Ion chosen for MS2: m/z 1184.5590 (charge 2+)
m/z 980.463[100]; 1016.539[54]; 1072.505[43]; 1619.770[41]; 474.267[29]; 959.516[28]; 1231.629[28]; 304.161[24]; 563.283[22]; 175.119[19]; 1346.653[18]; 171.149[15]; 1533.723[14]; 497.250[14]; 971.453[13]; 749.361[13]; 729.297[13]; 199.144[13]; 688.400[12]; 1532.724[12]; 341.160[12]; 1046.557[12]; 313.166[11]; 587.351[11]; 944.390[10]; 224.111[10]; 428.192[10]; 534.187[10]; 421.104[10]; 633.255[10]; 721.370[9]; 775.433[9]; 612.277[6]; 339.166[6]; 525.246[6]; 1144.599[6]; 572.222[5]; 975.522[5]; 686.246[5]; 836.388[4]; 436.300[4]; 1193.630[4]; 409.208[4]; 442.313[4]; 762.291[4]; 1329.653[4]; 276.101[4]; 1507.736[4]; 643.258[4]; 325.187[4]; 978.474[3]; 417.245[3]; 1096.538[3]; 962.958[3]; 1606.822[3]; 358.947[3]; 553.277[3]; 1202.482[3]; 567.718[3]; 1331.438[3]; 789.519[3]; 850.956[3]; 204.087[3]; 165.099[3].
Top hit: [Gln->pyro-Glu]-QLPSPGWSWDSQGPSSTLGLER
Confidence in the match: 99%
Modifications: cyclisation to pyroglutamate on the N-terminus
Molecular formula: C105H154N28O35
Calculated mass: 2367.1131 Da
Mass error: -4.1 ppm
Intensity explained: 73%
Cleavages seen: 17 of 21
Protein: Pseudouridylate synthase TRUB2, mitochondrial (TRUB2, O95900)
Species: Homo sapiens
Order not fixed by the main ion series: Q1-L2, P3-S4, P5-G6, P14-S15
What each peak is: y18 2+ at 980.463, y10 at 1016.539, y20 2+ at 1072.505, y15 at 1619.770, y4 at 474.267, y9 at 959.516, y12 at 1231.629, y2 at 304.161, b6 at 563.283, y1 at 175.119, y13 at 1346.653, y14 13C at 1533.723, y18-H2O 2+ at 971.453, b7 at 749.361, int PGWSWD at 729.297, y6 at 688.400, y14 at 1532.724, int PGW at 341.160, y5 at 587.351, int SPGW at 428.192, a7 at 721.370, y7 at 775.433, int PSPGWS at 612.277, int PSPG at 339.166, int PSPGW at 525.246, y11 at 1144.599, b8 at 836.388, b4 at 409.208, y3 at 417.245

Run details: Sampled organism(s): Homo sapiens. Sample conditions: material: cells; strain: 143B.TK- and its rho0 derivative (mixed); method: SILAC labelling, Q Exactive; silac mix: rho0 cells versus parental 143B.TK- cells. Protease for the digest: trypsin. Fragmentation method: HCD.